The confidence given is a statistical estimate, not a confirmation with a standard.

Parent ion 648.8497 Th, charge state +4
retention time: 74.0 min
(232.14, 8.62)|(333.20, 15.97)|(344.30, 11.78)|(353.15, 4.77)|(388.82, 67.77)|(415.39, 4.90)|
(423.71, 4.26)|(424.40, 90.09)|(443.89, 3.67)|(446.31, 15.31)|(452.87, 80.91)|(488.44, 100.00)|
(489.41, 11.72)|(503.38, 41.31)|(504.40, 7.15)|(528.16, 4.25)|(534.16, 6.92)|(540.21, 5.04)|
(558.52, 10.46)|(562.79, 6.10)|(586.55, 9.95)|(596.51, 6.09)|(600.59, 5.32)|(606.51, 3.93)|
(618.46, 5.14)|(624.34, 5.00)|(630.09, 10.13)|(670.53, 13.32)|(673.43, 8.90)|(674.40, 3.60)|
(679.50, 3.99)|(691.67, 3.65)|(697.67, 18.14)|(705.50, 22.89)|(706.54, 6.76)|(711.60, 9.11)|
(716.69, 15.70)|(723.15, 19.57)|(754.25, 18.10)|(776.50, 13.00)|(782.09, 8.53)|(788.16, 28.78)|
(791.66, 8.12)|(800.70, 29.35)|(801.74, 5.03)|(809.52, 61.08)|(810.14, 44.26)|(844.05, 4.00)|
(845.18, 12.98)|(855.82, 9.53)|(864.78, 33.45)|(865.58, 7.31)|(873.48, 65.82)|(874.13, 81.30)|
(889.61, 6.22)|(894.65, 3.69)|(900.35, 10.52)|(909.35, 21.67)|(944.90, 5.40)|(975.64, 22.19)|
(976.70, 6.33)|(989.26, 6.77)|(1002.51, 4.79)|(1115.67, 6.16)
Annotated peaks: 232.14: y2, 333.20: y3, 388.82: b5^2+, 424.40: b6^2+, 446.31: y4, 452.87: b7^2+, 488.44: b8^2+, 503.38: y5, 504.40: y5 isotope, 586.55: b10^2+, 618.46: y13^2+, 630.09: b11^2+, 670.53: b12-H2O^2+, 673.43: y7, 674.40: y7 isotope, 679.50: b12^2+, 705.50: b4, 706.54: b4 isotope, 711.60: y15^2+, 723.15: b13^2+, 776.50: b5, 800.70: y17-H2O^2+, 809.52: y17^2+, 845.18: y18^2+, 873.48: y19^2+, 889.61: y9, 909.35: y20^2+, 975.64: b8, 976.70: b8 isotope, 989.26: b19^2+
Top candidate: [TMTpro]-ALSEAAGAPVSVSGTTTDGLGLTGR, very strong
Elemental formula: C103[13C]7H187N29[15N]2O40
Precursor mass error: -1.2 ppm
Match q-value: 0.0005
Organism: Streptomyces venezuelae
Residues whose order the peaks leave open: A1-E4, P9-V10, G14-T16, T17-D18, G24-R25

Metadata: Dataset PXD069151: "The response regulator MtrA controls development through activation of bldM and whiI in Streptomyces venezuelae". Sample origin: Streptomyces venezuelae. Sample details: strain: NRRL B-65442; material: mycelium from agar colonies; time: 5 days; mixed channels: wild type and mtrA deletion, each on MYM agar and R2YE agar; genome: NZ_CP018074.1. Protein digestion was performed with trypsin. For these measurements the instrument was Orbitrap Eclipse and fragmentation was done by CID. MS2 resolution: low (0.5 m/z tolerance).